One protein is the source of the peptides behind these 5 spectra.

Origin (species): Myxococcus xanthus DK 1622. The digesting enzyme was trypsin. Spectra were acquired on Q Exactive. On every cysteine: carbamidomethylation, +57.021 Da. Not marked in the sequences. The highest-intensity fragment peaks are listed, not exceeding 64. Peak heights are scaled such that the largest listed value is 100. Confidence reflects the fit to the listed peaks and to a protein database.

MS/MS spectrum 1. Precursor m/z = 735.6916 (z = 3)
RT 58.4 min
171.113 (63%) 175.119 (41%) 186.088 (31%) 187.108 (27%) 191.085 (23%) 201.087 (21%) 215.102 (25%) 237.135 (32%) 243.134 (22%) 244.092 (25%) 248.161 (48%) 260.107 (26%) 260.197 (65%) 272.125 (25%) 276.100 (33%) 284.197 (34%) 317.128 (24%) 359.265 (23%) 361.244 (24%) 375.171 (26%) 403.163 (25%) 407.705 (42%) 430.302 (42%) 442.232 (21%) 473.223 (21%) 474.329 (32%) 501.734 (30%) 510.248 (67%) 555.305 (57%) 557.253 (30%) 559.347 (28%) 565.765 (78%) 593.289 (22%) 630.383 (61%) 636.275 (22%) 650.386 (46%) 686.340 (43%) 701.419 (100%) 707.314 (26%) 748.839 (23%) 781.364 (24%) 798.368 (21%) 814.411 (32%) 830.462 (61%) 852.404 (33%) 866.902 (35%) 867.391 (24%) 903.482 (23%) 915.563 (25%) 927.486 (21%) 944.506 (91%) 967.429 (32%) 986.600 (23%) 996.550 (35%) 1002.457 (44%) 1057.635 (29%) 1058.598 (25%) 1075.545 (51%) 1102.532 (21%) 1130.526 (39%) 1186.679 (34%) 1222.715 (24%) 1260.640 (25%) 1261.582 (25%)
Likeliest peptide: KAFAHMQMGQMNEAAEAVLK
How sure: confident, 99%
What each peak is:
171.113 (63%)[int AV] 175.119 (41%)[?] 186.088 (31%)[int GQ] 187.108 (27%)[?] 191.085 (23%)[?] 201.087 (21%)[int EA] 215.102 (25%)[?] 237.135 (32%)[?] 243.134 (22%)[?] 244.092 (25%)[int NE] 248.161 (48%)[?] 260.107 (26%)[int MQ] 260.197 (65%)[y2+] 272.125 (25%)[int EAA] 276.100 (33%)[?] 284.197 (34%)[int AVL] 317.128 (24%)[int QMG] 359.265 (23%)[y3+] 361.244 (24%)[?] 375.171 (26%)[?] 403.163 (25%)[?] 407.705 (42%)[b7++] 430.302 (42%)[y4+] 442.232 (21%)[?] 473.223 (21%)[b8++] 474.329 (32%)[?] 501.734 (30%)[b9++] 510.248 (67%)[?] 555.305 (57%)[b5+] 557.253 (30%)[b10-NH3++] 559.347 (28%)[y5+] 565.765 (78%)[b10++] 593.289 (22%)[?] 630.383 (61%)[y6+] 636.275 (22%)[?] 650.386 (46%)[?] 686.340 (43%)[b6+] 701.419 (100%)[y7+] 707.314 (26%)[?] 748.839 (23%)[?] 781.364 (24%)[?] 798.368 (21%)[?] 814.411 (32%)[b7+] 830.462 (61%)[y8+] 852.404 (33%)[?] 866.902 (35%)[?] 867.391 (24%)[?] 903.482 (23%)[?] 915.563 (25%)[?] 927.486 (21%)[y9-NH3+] 944.506 (91%)[y9+] 967.429 (32%)[?] 986.600 (23%)[?] 996.550 (35%)[?] 1002.457 (44%)[b9+] 1057.635 (29%)[?] 1058.598 (25%)[?] 1075.545 (51%)[y10+] 1102.532 (21%)[a10+] 1130.526 (39%)[b10+] 1186.679 (34%)[?] 1222.715 (24%)[?] 1260.640 (25%)[y12+] 1261.582 (25%)[?]

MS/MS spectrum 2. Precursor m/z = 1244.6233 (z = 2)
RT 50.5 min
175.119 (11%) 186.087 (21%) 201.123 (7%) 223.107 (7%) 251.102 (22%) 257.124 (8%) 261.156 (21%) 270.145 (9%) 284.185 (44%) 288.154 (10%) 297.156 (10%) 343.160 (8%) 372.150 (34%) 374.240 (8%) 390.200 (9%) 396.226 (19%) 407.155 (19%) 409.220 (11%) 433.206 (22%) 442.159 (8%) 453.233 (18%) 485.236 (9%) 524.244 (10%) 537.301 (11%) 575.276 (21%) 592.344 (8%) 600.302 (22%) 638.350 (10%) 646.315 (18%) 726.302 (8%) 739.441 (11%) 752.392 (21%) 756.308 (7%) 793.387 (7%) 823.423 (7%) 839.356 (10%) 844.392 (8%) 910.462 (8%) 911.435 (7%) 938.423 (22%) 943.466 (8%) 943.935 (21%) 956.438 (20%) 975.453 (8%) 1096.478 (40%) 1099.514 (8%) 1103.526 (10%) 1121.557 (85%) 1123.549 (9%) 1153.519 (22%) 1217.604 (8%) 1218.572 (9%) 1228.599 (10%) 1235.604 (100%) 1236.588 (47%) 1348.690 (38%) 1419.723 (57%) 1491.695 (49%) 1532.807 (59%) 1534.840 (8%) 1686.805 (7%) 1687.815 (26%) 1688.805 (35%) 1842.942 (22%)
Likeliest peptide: SLSYYDQVIAINPNSANTYLNK
How sure: confident, 99%
What each peak is:
175.119 (11%)[?] 186.087 (21%)[int AN] 201.123 (7%)[b2+] 223.107 (7%)[int SY-CO] 251.102 (22%)[int SY] 257.124 (8%)[?] 261.156 (21%)[y2+] 270.145 (9%)[b3-H2O+] 284.185 (44%)[?] 288.154 (10%)[b3+] 297.156 (10%)[?] 343.160 (8%)[int DQV] 372.150 (34%)[?] 374.240 (8%)[y3+] 390.200 (9%)[?] 396.226 (19%)[int AINP] 407.155 (19%)[int YDQ] 409.220 (11%)[?] 433.206 (22%)[b4-H2O+] 442.159 (8%)[int YYD] 453.233 (18%)[?] 485.236 (9%)[?] 524.244 (10%)[?] 537.301 (11%)[y4+] 575.276 (21%)[?] 592.344 (8%)[?] 600.302 (22%)[?] 638.350 (10%)[y5+] 646.315 (18%)[?] 726.302 (8%)[?] 739.441 (11%)[?] 752.392 (21%)[y6+] 756.308 (7%)[?] 793.387 (7%)[?] 823.423 (7%)[y7+] 839.356 (10%)[b7-H2O+] 844.392 (8%)[?] 910.462 (8%)[y8+] 911.435 (7%)[?] 938.423 (22%)[b8-H2O+] 943.466 (8%)[?] 943.935 (21%)[?] 956.438 (20%)[b8+] 975.453 (8%)[?] 1096.478 (40%)[?] 1099.514 (8%)[?] 1103.526 (10%)[?] 1121.557 (85%)[y10+] 1123.549 (9%)[?] 1153.519 (22%)[?] 1217.604 (8%)[y11-H2O+] 1218.572 (9%)[y11-NH3+] 1228.599 (10%)[?] 1235.604 (100%)[y11+] 1236.588 (47%)[?] 1348.690 (38%)[y12+] 1419.723 (57%)[y13+] 1491.695 (49%)[?] 1532.807 (59%)[y14+] 1534.840 (8%)[?] 1686.805 (7%)[?] 1687.815 (26%)[?] 1688.805 (35%)[?] 1842.942 (22%)[?]

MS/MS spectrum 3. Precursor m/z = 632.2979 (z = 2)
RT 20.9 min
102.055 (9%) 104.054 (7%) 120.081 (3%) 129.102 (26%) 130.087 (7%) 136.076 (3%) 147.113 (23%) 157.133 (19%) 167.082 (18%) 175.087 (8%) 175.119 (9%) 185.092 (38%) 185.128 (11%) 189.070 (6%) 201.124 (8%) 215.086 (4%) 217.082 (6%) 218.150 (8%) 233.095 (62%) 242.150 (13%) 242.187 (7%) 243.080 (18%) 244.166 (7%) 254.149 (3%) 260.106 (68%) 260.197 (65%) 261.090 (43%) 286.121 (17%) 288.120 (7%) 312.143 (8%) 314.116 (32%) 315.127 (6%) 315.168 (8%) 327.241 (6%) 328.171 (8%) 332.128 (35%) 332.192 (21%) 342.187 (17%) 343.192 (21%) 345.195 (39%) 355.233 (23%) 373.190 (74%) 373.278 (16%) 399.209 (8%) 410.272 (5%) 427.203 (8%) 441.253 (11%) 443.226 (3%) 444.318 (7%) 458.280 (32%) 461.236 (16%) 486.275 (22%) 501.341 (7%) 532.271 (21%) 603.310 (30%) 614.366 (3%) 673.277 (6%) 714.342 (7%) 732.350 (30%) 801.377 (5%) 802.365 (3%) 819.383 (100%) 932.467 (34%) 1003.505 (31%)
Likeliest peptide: EMALSEAAENAK
How sure: confident, 99%
What each peak is:
102.055 (9%)[a1+] 104.054 (7%)[imm M] 120.081 (3%)[?] 129.102 (26%)[y1-H2O+] 130.087 (7%)[y1-NH3+] 136.076 (3%)[?] 147.113 (23%)[y1+] 157.133 (19%)[int AL-CO] 167.082 (18%)[?] 175.087 (8%)[?] 175.119 (9%)[?] 185.092 (38%)[?] 185.128 (11%)[int AL] 189.070 (6%)[?] 201.124 (8%)[y2-NH3+] 215.086 (4%)[?] 217.082 (6%)[int SE] 218.150 (8%)[y2+] 233.095 (62%)[a2+] 242.150 (13%)[?] 242.187 (7%)[?] 243.080 (18%)[b2-H2O+] 244.166 (7%)[?] 254.149 (3%)[?] 260.106 (68%)[?] 260.197 (65%)[?] 261.090 (43%)[b2+] 286.121 (17%)[?] 288.120 (7%)[int SEA] 312.143 (8%)[?] 314.116 (32%)[b3-H2O+] 315.127 (6%)[?] 315.168 (8%)[y3-NH3+] 327.241 (6%)[?] 328.171 (8%)[?] 332.128 (35%)[b3+] 332.192 (21%)[y3+] 342.187 (17%)[?] 343.192 (21%)[?] 345.195 (39%)[?] 355.233 (23%)[?] 373.190 (74%)[?] 373.278 (16%)[?] 399.209 (8%)[?] 410.272 (5%)[?] 427.203 (8%)[b4-H2O+] 441.253 (11%)[?] 443.226 (3%)[y4-H2O+] 444.318 (7%)[?] 458.280 (32%)[?] 461.236 (16%)[y4+] 486.275 (22%)[?] 501.341 (7%)[?] 532.271 (21%)[y5+] 603.310 (30%)[y6+] 614.366 (3%)[?] 673.277 (6%)[?] 714.342 (7%)[y7-H2O+] 732.350 (30%)[y7+] 801.377 (5%)[y8-H2O+] 802.365 (3%)[y8-NH3+] 819.383 (100%)[y8+] 932.467 (34%)[y9+] 1003.505 (31%)[y10+]

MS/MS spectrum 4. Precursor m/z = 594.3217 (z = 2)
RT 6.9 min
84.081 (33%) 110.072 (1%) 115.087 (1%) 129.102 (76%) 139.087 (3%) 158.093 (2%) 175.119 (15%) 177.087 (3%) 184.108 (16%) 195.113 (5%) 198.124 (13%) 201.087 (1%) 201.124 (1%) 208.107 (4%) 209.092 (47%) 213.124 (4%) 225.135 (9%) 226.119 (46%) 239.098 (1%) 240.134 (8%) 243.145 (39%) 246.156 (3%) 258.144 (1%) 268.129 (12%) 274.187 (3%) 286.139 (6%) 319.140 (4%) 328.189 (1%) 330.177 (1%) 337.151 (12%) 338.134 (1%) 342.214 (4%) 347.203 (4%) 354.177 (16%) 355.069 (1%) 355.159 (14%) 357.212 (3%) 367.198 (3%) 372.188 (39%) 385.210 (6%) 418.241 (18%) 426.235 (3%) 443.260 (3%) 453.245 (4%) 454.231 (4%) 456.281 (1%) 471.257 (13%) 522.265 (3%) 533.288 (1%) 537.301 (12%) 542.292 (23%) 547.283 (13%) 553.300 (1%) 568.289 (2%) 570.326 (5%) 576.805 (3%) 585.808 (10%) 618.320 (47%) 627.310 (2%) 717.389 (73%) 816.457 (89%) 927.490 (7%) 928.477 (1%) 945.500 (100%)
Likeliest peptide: NKEVVAEATAR
How sure: confident, 99%
What each peak is:
84.081 (33%)[imm K-NH3] 110.072 (1%)[?] 115.087 (1%)[?] 129.102 (76%)[?] 139.087 (3%)[?] 158.093 (2%)[y1-NH3+] 175.119 (15%)[y1+] 177.087 (3%)[?] 184.108 (16%)[?] 195.113 (5%)[?] 198.124 (13%)[?] 201.087 (1%)[int AE] 201.124 (1%)[?] 208.107 (4%)[?] 209.092 (47%)[?] 213.124 (4%)[?] 225.135 (9%)[b2-H2O+] 226.119 (46%)[b2-NH3+] 239.098 (1%)[?] 240.134 (8%)[int KE-H2O] 243.145 (39%)[b2+] 246.156 (3%)[y2+] 258.144 (1%)[int KE] 268.129 (12%)[?] 274.187 (3%)[?] 286.139 (6%)[?] 319.140 (4%)[?] 328.189 (1%)[int EVV] 330.177 (1%)[y3-NH3+] 337.151 (12%)[?] 338.134 (1%)[?] 342.214 (4%)[?] 347.203 (4%)[y3+] 354.177 (16%)[b3-H2O+] 355.069 (1%)[?] 355.159 (14%)[b3-NH3+] 357.212 (3%)[int KEV] 367.198 (3%)[?] 372.188 (39%)[b3+] 385.210 (6%)[?] 418.241 (18%)[y4+] 426.235 (3%)[?] 443.260 (3%)[a4+] 453.245 (4%)[b4-H2O+] 454.231 (4%)[b4-NH3+] 456.281 (1%)[int KEVV] 471.257 (13%)[b4+] 522.265 (3%)[?] 533.288 (1%)[?] 537.301 (12%)[y10++] 542.292 (23%)[?] 547.283 (13%)[y5+] 553.300 (1%)[b5-NH3+] 568.289 (2%)[?] 570.326 (5%)[b5+] 576.805 (3%)[?] 585.808 (10%)[parent-NH3++] 618.320 (47%)[y6+] 627.310 (2%)[?] 717.389 (73%)[y7+] 816.457 (89%)[y8+] 927.490 (7%)[y9-H2O+] 928.477 (1%)[y9-NH3+] 945.500 (100%)[y9+]

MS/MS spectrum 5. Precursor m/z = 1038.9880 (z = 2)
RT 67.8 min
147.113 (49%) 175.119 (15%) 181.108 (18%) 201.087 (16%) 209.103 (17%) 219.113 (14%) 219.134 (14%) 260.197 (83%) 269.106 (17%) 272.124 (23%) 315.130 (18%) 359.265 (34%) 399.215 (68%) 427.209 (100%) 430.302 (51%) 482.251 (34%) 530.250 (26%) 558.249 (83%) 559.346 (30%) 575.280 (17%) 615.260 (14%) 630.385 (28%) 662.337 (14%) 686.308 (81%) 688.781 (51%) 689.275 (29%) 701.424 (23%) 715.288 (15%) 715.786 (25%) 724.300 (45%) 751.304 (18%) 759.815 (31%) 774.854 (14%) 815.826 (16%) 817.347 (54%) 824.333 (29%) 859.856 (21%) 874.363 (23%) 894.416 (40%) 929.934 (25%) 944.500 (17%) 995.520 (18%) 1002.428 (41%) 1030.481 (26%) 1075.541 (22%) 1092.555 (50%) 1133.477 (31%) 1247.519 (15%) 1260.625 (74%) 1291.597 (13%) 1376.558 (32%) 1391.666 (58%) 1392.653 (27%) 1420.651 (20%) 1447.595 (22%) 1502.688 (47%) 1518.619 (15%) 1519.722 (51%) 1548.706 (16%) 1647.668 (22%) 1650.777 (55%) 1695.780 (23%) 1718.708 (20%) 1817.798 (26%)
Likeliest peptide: AFAHMQMGQMNEAAEAVLK
How sure: confident, 99%
What each peak is:
147.113 (49%)[y1+] 175.119 (15%)[?] 181.108 (18%)[int AH-CO] 201.087 (16%)[int EA] 209.103 (17%)[int AH] 219.113 (14%)[b2+] 219.134 (14%)[?] 260.197 (83%)[y2+] 269.106 (17%)[int HM] 272.124 (23%)[int EAA] 315.130 (18%)[int NEA] 359.265 (34%)[y3+] 399.215 (68%)[a4+] 427.209 (100%)[b4+] 430.302 (51%)[y4+] 482.251 (34%)[?] 530.250 (26%)[?] 558.249 (83%)[b5+] 559.346 (30%)[y5+] 575.280 (17%)[?] 615.260 (14%)[b11-H2O++] 630.385 (28%)[y6+] 662.337 (14%)[?] 686.308 (81%)[b6+] 688.781 (51%)[b12++] 689.275 (29%)[?] 701.424 (23%)[y7+] 715.288 (15%)[b13-H2O++] 715.786 (25%)[b13-NH3++] 724.300 (45%)[b13++] 751.304 (18%)[b14-NH3++] 759.815 (31%)[b14++] 774.854 (14%)[?] 815.826 (16%)[b15-NH3++] 817.347 (54%)[b7+] 824.333 (29%)[b15++] 859.856 (21%)[b16++] 874.363 (23%)[b8+] 894.416 (40%)[y16++] 929.934 (25%)[y17++] 944.500 (17%)[y9+] 995.520 (18%)[?] 1002.428 (41%)[b9+] 1030.481 (26%)[parent-NH3++] 1075.541 (22%)[y10+] 1092.555 (50%)[?] 1133.477 (31%)[b10+] 1247.519 (15%)[b11+] 1260.625 (74%)[y12+] 1291.597 (13%)[?] 1376.558 (32%)[b12+] 1391.666 (58%)[y13+] 1392.653 (27%)[?] 1420.651 (20%)[?] 1447.595 (22%)[b13+] 1502.688 (47%)[y14-NH3+] 1518.619 (15%)[b14+] 1519.722 (51%)[y14+] 1548.706 (16%)[?] 1647.668 (22%)[b15+] 1650.777 (55%)[y15+] 1695.780 (23%)[?] 1718.708 (20%)[b16+] 1817.798 (26%)[?]

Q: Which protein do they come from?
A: Tetratricopeptide repeat protein (MXAN_4208, Q1D4P0).

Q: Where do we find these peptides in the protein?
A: KAFAHMQMGQMNEAAEAVLK (70-89), AFAHMQMGQMNEAAEAVLK (71-89), SLSYYDQVIAINPNSANTYLNK (166-187), EMALSEAAENAK (203-214), NKEVVAEATAR (215-225).

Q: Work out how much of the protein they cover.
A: 25% (65 of 261 residues).